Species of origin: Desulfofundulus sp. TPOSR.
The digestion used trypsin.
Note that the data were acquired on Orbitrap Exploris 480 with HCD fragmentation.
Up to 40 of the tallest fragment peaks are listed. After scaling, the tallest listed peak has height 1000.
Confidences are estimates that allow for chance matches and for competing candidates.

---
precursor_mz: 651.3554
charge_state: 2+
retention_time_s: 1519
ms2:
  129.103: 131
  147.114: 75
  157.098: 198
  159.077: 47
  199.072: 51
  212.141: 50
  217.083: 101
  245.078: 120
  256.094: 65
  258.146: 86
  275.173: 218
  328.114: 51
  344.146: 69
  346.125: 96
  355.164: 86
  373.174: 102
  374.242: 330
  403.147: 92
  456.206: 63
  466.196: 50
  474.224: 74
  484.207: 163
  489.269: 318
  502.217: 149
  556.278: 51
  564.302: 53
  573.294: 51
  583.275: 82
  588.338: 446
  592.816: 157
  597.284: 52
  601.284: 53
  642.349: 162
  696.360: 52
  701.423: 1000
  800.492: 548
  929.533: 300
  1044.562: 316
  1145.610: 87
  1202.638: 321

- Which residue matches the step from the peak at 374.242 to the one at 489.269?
  Between the peaks lies a gap of 115.027, matching aspartate (D), for which the residue mass is 115.027.

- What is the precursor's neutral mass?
  Taking the proton mass 1.00728 off the m/z and then multiplying by 2 gives 1300.696 Da.

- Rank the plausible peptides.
  VGTDEVLVDVGAK, probability 0.99

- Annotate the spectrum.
  701.423 y7; 800.492 y8; 588.338 y6; 374.242 y4; 1202.638 y12; 489.269 y5; 1044.562 y10; 929.533 y9; 275.173 y3; 157.098 b2; 484.207 b5-18; 642.349 p-18^2; 592.816 y12-18^2; 502.217 b5; 129.103 a2; 245.078 int(DE); 373.174 b4; 217.083 int(TD); 346.125 int(TDE); 403.147 int(GTDE); 1145.610 y11; 355.164 b4-18; 258.146 b3; 583.275 b6-18; 147.114 y1; 474.224 a5; 344.146 int(DEV); 601.284 b6; 564.302 y11-18^2; 696.360 b7-18; 199.072 int(TD-18); 573.294 a6; 328.114 int(TDE-18); 159.077 int(GT)

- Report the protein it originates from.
  4-hydroxy-3-methylbut-2-enyl diphosphate reductase (ispH, A0A1M6HHQ0, Desulfofundulus thermosubterraneus), residues 355 to 367.